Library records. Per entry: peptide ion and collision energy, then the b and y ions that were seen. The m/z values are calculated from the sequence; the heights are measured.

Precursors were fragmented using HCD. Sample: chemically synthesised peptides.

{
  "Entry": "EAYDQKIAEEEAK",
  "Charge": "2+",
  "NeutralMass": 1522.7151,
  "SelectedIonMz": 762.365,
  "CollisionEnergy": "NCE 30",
  "mzs": [147.113, 201.087, 218.150, 347.193, 364.150, 476.235, 479.177, 523.280, 580.793, 605.278, 607.236, 662.325, 676.315, 697.844, 735.331, 789.399, 848.415, 917.494, 1045.552, 1048.495, 1160.579, 1177.537, 1306.580, 1323.643, 1377.617],
  "intensities": [440, 477, 916, 197, 113, 375, 186, 244, 306, 235, 131, 687, 1000, 303, 96, 997, 317, 580, 294, 95, 427, 104, 131, 122, 81],
  "ion": ["y1", "b2", "y2", "y3", "b3", "y4", "b4", "y9++", "y10++", "y5", "b5", "y11++", "y6", "y12++", "b6", "y7", "b7", "y8", "y9", "b9", "y10", "b10", "b11", "y11", "b12"]
}

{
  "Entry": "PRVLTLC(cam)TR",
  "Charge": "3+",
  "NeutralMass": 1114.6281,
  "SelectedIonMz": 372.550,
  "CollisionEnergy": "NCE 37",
  "mzs": [127.584, 175.119, 177.118, 218.602, 233.660, 254.161, 275.144, 276.167, 353.230, 436.197, 466.314, 509.795, 549.281, 567.361, 650.329, 680.445, 763.413],
  "intensities": [28, 411, 51, 15, 19, 997, 7, 298, 388, 1000, 345, 9, 270, 160, 104, 10, 4],
  "ion": ["b2++", "y1", "b3++", "y3++", "b4++", "b2", "y4++", "y2", "b3", "y3", "b4", "y8++", "y4", "b5", "y5", "b6", "y6"]
}

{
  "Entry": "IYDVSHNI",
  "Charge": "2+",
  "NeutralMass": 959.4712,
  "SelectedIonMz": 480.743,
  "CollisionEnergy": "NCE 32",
  "mzs": [132.102, 246.145, 277.155, 383.204, 392.182, 415.196, 424.201, 470.236, 569.304, 684.331, 829.384, 847.394],
  "intensities": [33, 104, 185, 653, 124, 13, 13, 482, 300, 1000, 78, 679],
  "ion": ["y1", "y2", "b2", "y3", "b3", "b7++", "y7++", "y4", "y5", "y6", "b7", "y7"]
}

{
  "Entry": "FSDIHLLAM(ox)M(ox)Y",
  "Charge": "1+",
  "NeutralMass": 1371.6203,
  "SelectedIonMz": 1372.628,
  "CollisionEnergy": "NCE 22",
  "mzs": [600.278, 660.273, 713.362, 773.357, 826.446, 897.483, 910.416, 1023.500, 1044.518, 1138.527, 1191.554],
  "intensities": [179, 114, 964, 293, 1000, 793, 412, 627, 555, 79, 359],
  "ion": ["b5", "y5", "b6", "y6", "b7", "b8", "y7", "y8", "b9", "y9", "b10"]
}

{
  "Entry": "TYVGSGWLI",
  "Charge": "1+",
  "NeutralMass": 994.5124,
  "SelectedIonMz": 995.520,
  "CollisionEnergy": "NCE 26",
  "mzs": [132.102, 245.186, 265.118, 431.265, 488.287, 565.262, 632.340, 731.409, 751.341, 864.425],
  "intensities": [53, 103, 109, 92, 80, 299, 247, 401, 828, 1000],
  "ion": ["y1", "y2", "b2", "y3", "y4", "b6", "y6", "y7", "b7", "b8"]
}

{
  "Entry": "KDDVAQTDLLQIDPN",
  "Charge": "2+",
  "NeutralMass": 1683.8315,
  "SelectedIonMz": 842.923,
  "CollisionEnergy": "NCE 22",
  "mzs": [133.061, 230.114, 244.129, 345.140, 359.156, 437.201, 458.225, 493.743, 529.262, 550.285, 586.283, 614.314, 657.320, 670.856, 699.367, 728.370, 758.368, 776.896, 812.451, 873.395, 927.478, 986.479, 1028.526, 1099.563, 1156.584, 1227.622, 1326.690, 1340.706, 1455.733],
  "intensities": [15, 1000, 6, 391, 6, 2, 100, 6, 35, 13, 98, 54, 56, 35, 39, 73, 29, 24, 15, 26, 17, 46, 23, 114, 13, 100, 2, 194, 377],
  "ion": ["y1", "y2", "b2", "y3", "b3", "b8++", "y4", "b9++", "b5", "b10++", "y5", "b11++", "b6", "b12++", "y6", "b13++", "b7", "b14++", "y7", "b8", "y8", "b9", "y9", "b10", "y10", "y11", "y12", "b12", "b13"]
}

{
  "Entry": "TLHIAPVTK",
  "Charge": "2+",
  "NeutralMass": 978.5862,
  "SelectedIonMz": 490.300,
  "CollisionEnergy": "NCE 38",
  "mzs": [147.113, 215.139, 248.160, 317.190, 352.198, 383.235, 444.282, 465.282, 515.319, 536.319, 628.403, 765.462],
  "intensities": [885, 363, 773, 121, 1000, 930, 620, 244, 623, 360, 365, 151],
  "ion": ["y1", "b2", "y2", "b6++", "b3", "y7++", "y4", "b4", "y5", "b5", "y6", "y7"]
}

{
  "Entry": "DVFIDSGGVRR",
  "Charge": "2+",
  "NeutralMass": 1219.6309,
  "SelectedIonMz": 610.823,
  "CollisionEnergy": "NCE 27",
  "mzs": [175.119, 215.103, 272.669, 316.185, 331.220, 362.171, 373.699, 430.241, 475.255, 487.310, 503.775, 544.331, 553.309, 590.282, 631.363, 746.390, 859.474, 1006.543, 1046.526],
  "intensities": [155, 140, 10, 1000, 9, 211, 31, 64, 41, 13, 228, 33, 846, 64, 190, 136, 55, 33, 96],
  "ion": ["y1", "b2", "y5++", "y6++", "y2", "b3", "y7++", "y8++", "b4", "y4", "y9++", "y5", "y10++", "b5", "y6", "y7", "y8", "y9", "b10"]
}

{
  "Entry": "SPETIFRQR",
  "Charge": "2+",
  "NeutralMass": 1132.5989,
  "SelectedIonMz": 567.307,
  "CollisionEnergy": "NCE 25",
  "mzs": [175.119, 185.092, 303.178, 314.135, 410.743, 415.182, 475.264, 480.251, 523.791, 528.266, 606.347, 719.431, 831.436, 949.521, 959.495],
  "intensities": [466, 122, 159, 122, 1000, 103, 299, 50, 184, 115, 122, 35, 193, 44, 328],
  "ion": ["y1", "b2", "y2", "b3", "y6++", "b4", "y7++", "b8++", "y8++", "b5", "y4", "y5", "b7", "y7", "b8"]
}

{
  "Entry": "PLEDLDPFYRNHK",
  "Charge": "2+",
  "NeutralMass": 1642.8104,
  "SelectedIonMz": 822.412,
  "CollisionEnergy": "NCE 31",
  "mzs": [147.113, 211.144, 284.172, 340.187, 398.215, 455.214, 481.254, 554.316, 568.298, 595.309, 652.823, 683.325, 717.344, 749.360, 773.886, 780.377, 864.448, 927.446, 961.500, 1076.527, 1090.509, 1189.611, 1246.610, 1304.638, 1360.653, 1433.681, 1497.712, 1546.765],
  "intensities": [34, 183, 33, 149, 16, 283, 92, 45, 72, 26, 43, 448, 107, 74, 73, 11, 27, 12, 1000, 140, 11, 66, 17, 96, 37, 84, 21, 11],
  "ion": ["y1", "b2", "y2", "b3", "y3", "b4", "y7++", "y4", "b5", "y9++", "y10++", "b6", "y11++", "b12++", "y12++", "b7", "y6", "b8", "y7", "y8", "b9", "y9", "b10", "y10", "b11", "y11", "b12", "y12"]
}

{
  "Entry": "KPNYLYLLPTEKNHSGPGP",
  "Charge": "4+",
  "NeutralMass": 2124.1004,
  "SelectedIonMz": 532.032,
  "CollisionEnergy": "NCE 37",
  "mzs": [116.071, 173.092, 226.155, 270.145, 308.676, 327.166, 340.198, 374.184, 414.198, 461.723, 503.261, 512.246, 551.257, 560.773, 600.321, 616.345, 665.300, 673.857, 779.409, 793.395, 892.493, 922.438, 1023.485, 1120.538],
  "intensities": [284, 135, 64, 273, 16, 97, 44, 14, 61, 39, 479, 173, 78, 1000, 17, 501, 75, 16, 562, 97, 426, 109, 151, 136],
  "ion": ["y1", "y2", "b2", "y3", "b5++", "y4", "b3", "y11+++", "y5", "y9++", "b4", "y10++", "y6", "y11++", "b15+++", "b5", "y7", "y13++", "b6", "y8", "b7", "y9", "y10", "y11"]
}

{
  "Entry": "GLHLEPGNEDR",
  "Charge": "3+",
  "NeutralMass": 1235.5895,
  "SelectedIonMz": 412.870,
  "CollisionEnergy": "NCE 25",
  "mzs": [171.113, 175.119, 267.119, 275.653, 290.146, 308.172, 324.179, 344.156, 352.690, 409.711, 419.188, 421.256, 533.231, 550.298, 590.253, 687.306, 704.373],
  "intensities": [108, 342, 141, 85, 314, 402, 308, 792, 408, 91, 748, 278, 780, 1000, 525, 129, 220],
  "ion": ["b2", "y1", "y4++", "b5++", "y2", "b3", "b6++", "y6++", "b7++", "b8++", "y3", "b4", "y4", "b5", "y5", "y6", "b7"]
}

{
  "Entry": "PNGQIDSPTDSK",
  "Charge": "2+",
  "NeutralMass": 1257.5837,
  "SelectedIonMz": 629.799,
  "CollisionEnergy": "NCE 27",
  "mzs": [147.113, 212.103, 234.145, 269.124, 397.183, 547.272, 581.273, 634.304, 749.331, 862.415, 1025.453, 1047.495, 1161.538],
  "intensities": [462, 1000, 842, 408, 317, 397, 477, 498, 958, 800, 461, 972, 503],
  "ion": ["y1", "b2", "y2", "b3", "b4", "y5", "y11++", "y6", "y7", "y8", "b10", "y10", "y11"]
}